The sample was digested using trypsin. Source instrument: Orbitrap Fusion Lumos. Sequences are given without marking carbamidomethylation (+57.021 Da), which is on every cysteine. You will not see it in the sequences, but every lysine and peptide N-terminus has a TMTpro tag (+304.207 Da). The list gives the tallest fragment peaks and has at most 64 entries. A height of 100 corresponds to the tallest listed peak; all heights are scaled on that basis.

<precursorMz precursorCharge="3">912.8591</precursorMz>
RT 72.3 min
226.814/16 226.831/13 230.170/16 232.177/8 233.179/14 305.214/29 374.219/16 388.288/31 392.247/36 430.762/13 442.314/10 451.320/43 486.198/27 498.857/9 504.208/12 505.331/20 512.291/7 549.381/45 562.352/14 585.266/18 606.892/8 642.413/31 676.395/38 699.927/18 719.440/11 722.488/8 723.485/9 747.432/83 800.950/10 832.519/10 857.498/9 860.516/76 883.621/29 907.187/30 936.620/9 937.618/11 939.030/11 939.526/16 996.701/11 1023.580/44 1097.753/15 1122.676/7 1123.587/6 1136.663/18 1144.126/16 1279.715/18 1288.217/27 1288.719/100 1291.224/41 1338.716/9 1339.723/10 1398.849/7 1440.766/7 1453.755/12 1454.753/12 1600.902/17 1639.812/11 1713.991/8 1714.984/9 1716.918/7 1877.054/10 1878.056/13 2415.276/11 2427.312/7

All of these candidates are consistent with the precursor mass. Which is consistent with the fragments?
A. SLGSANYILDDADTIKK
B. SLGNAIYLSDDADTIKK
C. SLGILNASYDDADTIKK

B fits best. Matching b and y ions: 17 for A, 28 for B and 17 for C.

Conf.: confident
Annotation:
m/z 451.32: y1 +K
m/z 883.62: y2 +K
m/z 442.31: y2 2+
m/z 996.70: y3 +I
m/z 498.86: y3 2+
m/z 1097.75: y4 +T
m/z 549.38: y4 2+
m/z 606.89: y5 2+ +D
m/z 642.41: y6 2+ +A
m/z 1398.85: y7 +D
m/z 699.93: y7 2+
m/z 1600.90: y9 +SD
m/z 800.95: y9 2+
m/z 1713.99: y10 +L
m/z 857.50: y10 2+
m/z 1877.05: y11 +Y
m/z 939.03: y11 2+
m/z 392.25: b1 +S
m/z 505.33: b2 +L
m/z 562.35: b3 +G
m/z 676.40: b4 +N
m/z 747.43: b5 +A
m/z 860.52: b6 +I
m/z 1023.58: b7 +Y
m/z 1136.66: b8 +L
m/z 1338.72: b10 +SD
m/z 1453.76: b11 +D
m/z 1639.81: b13 +AD
m/z 719.44: a5
m/z 832.52: a6
m/z 907.19: precursor-NH3 3+
m/z 305.21: whole tag
m/z 939.53: y11 2+ isotope
m/z 1339.72: b10 isotope
m/z 1454.75: b11 isotope
m/z 1714.98: y10 isotope
m/z 1878.06: y11 isotope